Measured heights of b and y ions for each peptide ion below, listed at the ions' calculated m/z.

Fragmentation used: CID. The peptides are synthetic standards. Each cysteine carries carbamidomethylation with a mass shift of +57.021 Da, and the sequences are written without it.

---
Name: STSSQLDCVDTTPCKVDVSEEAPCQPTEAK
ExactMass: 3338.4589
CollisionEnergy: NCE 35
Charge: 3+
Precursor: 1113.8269
Mz: [465.721,545.293,604.294,673.352,719.321,833.382,890.398,894.428,930.435,947.911,974.443,978.420,997.446,1001.472,1022.969,1040.962,1073.493,1093.447,1105.483,1130.515,1170.004,1181.531,1194.494,1205.523,1231.065,1259.557,1295.542,1311.080,1334.065,1346.589,1368.594,1398.094,1425.135,1445.658,1446.620,1489.165,1532.681,1560.685,1561.665,1576.197,1597.184,1659.753,1779.789,1894.816]
int: [0.02,0.14,0.02,0.03,0.03,0.03,0.03,0.01,1.00,0.06,0.03,0.06,0.16,0.26,0.48,0.04,0.15,0.07,0.02,0.12,0.02,0.15,0.03,0.32,0.02,0.12,0.09,0.03,0.02,0.19,0.10,0.02,0.12,0.04,0.05,0.01,0.02,0.06,0.11,0.02,0.07,0.02,0.01,0.01]
ann: ["y8 2+","y5","b6","y6","b7","y7","b16 2+","y16 2+","y8","b17 2+","y17 2+","b9","b18 2+","y9","y18 2+","b19 2+","y19 2+","b10","b20 2+","y10","b21 2+","y21 2+","b11","b22 2+","y22 2+","y11","b12","y23 2+","b24 2+","y12","y24 2+","b25 2+","y25 2+","y13","b26 2+","y26 2+","y27 2+","y14","b28 2+","y28 2+","b29 2+","y15","b16","b17"]

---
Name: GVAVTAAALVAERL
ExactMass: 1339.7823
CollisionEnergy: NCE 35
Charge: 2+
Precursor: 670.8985
Mz: [288.203,327.203,417.246,428.250,488.283,499.287,570.325,587.351,605.351,641.362,642.388,700.435,754.446,771.472,842.509,853.514,913.547,924.551,1014.594,1053.594]
int: [0.03,0.01,0.07,0.01,0.12,0.03,0.04,0.08,1.00,0.04,0.03,0.05,0.10,0.05,0.04,0.14,0.02,0.08,0.04,0.05]
ann: ["y2","b4","y3","b5","y4","b6","b7","y5","b13 2+","b8","y13 2+","y6","b9","y7","y8","b10","y9","b11","y10","b12"]

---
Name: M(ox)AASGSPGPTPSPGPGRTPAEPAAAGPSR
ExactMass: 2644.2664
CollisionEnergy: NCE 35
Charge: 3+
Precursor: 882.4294
Mz: [290.117,359.204,428.220,487.262,521.202,717.876,726.389,746.387,761.359,772.329,794.913,811.883,838.429,855.432,860.410,873.377,886.956,960.449,986.006,1014.516,1023.522,1057.462,1063.043,1106.559,1124.569,1135.070,1178.586,1192.569,1214.104,1249.623]
int: [0.01,0.02,0.01,0.01,0.04,0.03,0.06,0.02,0.02,0.02,0.15,0.05,0.11,0.13,0.10,0.11,0.02,0.04,0.08,0.08,0.05,0.04,1.00,0.09,0.02,0.07,0.26,0.01,0.07,0.01]
ann: ["b3","y3","y9 2+","y5","b6","y15 2+","y8","y16 2+","b17 2+","b9","y17 2+","b18 2+","y18 2+","y9","b19 2+","b10","y19 2+","b21 2+","y21 2+","y22 2+","y11","b12","y23 2+","y24 2+","y12","y25 2+","y26 2+","b27 2+","y27 2+","y28 2+"]